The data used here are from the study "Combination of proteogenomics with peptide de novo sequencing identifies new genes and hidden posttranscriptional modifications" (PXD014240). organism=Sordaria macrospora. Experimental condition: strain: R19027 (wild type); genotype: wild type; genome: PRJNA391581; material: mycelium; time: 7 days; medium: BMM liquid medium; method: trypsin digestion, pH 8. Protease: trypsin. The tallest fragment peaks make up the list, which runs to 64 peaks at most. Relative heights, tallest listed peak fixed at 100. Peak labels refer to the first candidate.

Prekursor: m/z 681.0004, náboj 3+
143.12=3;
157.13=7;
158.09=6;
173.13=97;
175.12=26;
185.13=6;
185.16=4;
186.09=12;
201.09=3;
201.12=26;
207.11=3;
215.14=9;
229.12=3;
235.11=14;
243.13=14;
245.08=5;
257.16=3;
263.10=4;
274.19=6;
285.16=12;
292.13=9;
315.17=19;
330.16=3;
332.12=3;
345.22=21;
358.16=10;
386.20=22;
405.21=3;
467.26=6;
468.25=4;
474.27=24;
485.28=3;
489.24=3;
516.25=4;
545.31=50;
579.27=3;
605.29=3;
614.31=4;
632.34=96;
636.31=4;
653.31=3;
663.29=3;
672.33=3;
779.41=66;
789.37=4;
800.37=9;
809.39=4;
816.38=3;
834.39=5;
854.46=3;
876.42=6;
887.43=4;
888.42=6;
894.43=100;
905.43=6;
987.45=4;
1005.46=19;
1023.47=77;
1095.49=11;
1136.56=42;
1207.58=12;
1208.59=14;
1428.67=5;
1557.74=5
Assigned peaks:
int AL-28	157.13
y1-17	158.09
a2	173.13
y1	175.12
int AL	185.13
int NA	186.09
int AE	201.09
b2	201.12
int YA-28	207.11
int LE-28	215.14
int VE	229.12
int YA	235.11
int LE	243.13
int ED	245.08
y2-17	257.16
int DF	263.10
y2	274.19
int NAV	285.16
int GYA	292.13
b3	315.17
y3	345.22
int LED	358.16
b4	386.20
int GYAL	405.21
b5-18	467.26
b5-17	468.25
y4	474.27
b5	485.28
y5	545.31
b6	614.31
y6	632.34
b7-18	653.31
y7	779.41
b8-18	816.38
b8	834.39
y8-18	876.42
b9-18	887.43
b9-17	888.42
y8	894.43
b9	905.43
y9-18	1005.46
y9	1023.47
y10	1136.56
y11	1207.58
y11+i	1208.59
Peptide call: SINAVEGYALEDFSAEAVR
How sure: 99%
Modifications: none
Molecular formula: C89H137N23O32
Mass error: -0.3 ppm
Share of listed intensity explained: 92%
Backbone bonds with an ion: 16 of 18
Protein: ATP synthase subunit delta, mitochondrial (SMACR_12083, A0A8S8ZKS3)
Location: 106-124
Neutral mass: 2039.979 Da
Termini: one end was not made by the enzyme
Residues whose order the peaks leave open: S1-I2, G7-Y8